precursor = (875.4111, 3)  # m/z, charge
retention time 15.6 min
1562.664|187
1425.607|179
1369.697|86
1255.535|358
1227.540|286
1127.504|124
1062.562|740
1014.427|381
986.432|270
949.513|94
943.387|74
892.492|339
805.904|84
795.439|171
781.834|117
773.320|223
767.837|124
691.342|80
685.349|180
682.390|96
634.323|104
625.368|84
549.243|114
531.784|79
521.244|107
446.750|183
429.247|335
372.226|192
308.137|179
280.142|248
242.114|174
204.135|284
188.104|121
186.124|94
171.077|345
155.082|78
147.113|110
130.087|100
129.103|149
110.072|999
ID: GDRGENGSP[Oxidation]GAP[Oxidation]GAP[Oxidation]GHP[Oxidation]GPP[Oxidation]GPVGPAGK 0.70
Measured neutral mass: 2623.211 Da
Fragment assignments: 110.07 (Imm-H), 1062.56 (y12), 1014.43 (b11), 1255.54 (b14), 171.08 (internal P[Oxidation]G), 892.49 (y10), 429.25 (y5), 1227.54 (a14), 204.14 (y2), 986.43 (a11), 773.32 (b8), 372.23 (y4), 1562.66 (b17), 446.75 (y10 2+), 685.35 (y15 2+), 308.14 (internal P[Oxidation]GH), 1425.61 (b16), 242.11 (internal P[Oxidation]GA), 795.44 (y9), 129.10 (y1-H2O), 781.83 (b17 2+), 549.24 (internal P[Oxidation]GAP[Oxidation]GH), 147.11 (y1), 130.09 (y1-NH3), 682.39 (y8), 949.51 (y11), 186.12 (y2-H2O), 1369.70 (y15), 625.37 (y7), 805.90 (y18 2+), 531.78 (y12 2+), 155.08 (internal GP), 943.39 (b10)

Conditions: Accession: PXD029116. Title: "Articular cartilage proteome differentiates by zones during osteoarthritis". Taxon: Homo sapiens. Laser microdissection of cartilage zones, in situ trypsin digestion with RapiGest, label-free data-dependent LC-MS/MS on Q Exactive with Dionex Ultimate 3000 nanoLC. Digestion enzyme: trypsin. Instrument used: Q Exactive.